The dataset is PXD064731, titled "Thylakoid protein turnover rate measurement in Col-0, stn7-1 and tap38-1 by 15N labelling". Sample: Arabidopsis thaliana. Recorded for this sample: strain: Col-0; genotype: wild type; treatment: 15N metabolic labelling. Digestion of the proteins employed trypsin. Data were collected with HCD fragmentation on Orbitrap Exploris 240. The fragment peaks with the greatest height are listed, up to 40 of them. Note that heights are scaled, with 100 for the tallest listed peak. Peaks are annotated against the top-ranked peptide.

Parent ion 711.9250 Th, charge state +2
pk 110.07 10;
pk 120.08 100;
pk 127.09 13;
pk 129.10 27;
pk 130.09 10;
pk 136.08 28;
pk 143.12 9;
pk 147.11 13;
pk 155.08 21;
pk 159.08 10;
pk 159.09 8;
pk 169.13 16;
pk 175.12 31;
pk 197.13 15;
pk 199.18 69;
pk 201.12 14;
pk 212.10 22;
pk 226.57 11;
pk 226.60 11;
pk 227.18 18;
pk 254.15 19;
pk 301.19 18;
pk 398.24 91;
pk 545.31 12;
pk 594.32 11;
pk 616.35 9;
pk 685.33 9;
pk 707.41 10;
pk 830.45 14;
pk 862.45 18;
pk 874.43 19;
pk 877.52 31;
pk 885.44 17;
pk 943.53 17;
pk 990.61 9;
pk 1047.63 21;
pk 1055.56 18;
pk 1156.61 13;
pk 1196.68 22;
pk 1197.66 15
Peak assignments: {"120.08": "imm(F)", "127.09": "internal GP-CO", "129.10": "y1-H2O", "130.09": "y1-NH3", "147.11": "y1", "155.08": "internal GP", "169.13": "internal PV-CO", "197.13": "internal PV", "199.18": "a2", "227.18": "b2", "254.15": "internal GPV", "301.19": "y3", "398.24": "y4", "545.31": "y5", "616.35": "y6", "830.45": "y8", "943.53": "y9", "1196.68": "y12"}
Call: IIGPVLDVAFPPGK, probability 99%
Calculated monoisotopic mass: 1421.8282 Da; Matched intensity: 59%; Backbone bonds with an ion: 8 of 13; Protein match: ATP synthase subunit beta, chloroplastic (atpB, P19366); Position in protein: 26-39; Organism: Arabidopsis thaliana; Measured neutral mass: 1421.835 Da; Cleavage: one end was not made by the enzyme; Order not fixed by the main ion series: G3-V5, D7-V8, P12-G13